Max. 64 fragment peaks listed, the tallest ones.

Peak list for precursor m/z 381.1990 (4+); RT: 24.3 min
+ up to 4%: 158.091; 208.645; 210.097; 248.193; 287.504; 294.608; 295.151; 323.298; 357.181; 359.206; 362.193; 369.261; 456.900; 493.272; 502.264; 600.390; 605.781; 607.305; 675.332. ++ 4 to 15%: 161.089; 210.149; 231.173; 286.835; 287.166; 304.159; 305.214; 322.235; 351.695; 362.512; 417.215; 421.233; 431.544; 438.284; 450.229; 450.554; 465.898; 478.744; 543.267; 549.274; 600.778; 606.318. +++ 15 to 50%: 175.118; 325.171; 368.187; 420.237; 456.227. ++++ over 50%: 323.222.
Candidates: {"(+304.21)-DEDRLREER": "99%"}
Modified residues: a TMTpro tag on the N-terminus | Intensity explained: 36% | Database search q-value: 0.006 | Neutral mass: 1520.767 Da | Order taken from the database: R6-E7
Annotation:
m/z 158.091: y1-NH3
m/z 175.118: y1
m/z 286.835: y6+++
m/z 295.151: y4++
m/z 304.159: y2
m/z 305.214: intact tag
m/z 325.171: y7+++
m/z 351.695: y5++
m/z 368.187: y8+++
m/z 420.237: b1
m/z 421.233: y6-NH3++
m/z 478.744: y7-NH3++
m/z 543.267: y8-NH3++
m/z 549.274: b2

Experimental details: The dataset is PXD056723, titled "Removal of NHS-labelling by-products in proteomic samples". The study's record names Homo sapiens and Bos taurus. Experimental condition: strain: Expi293; material: cell line tryptic peptides; treatment: Tris quench. Proteolysis: trypsin. Instrument: Orbitrap Ascend; fragmentation: HCD.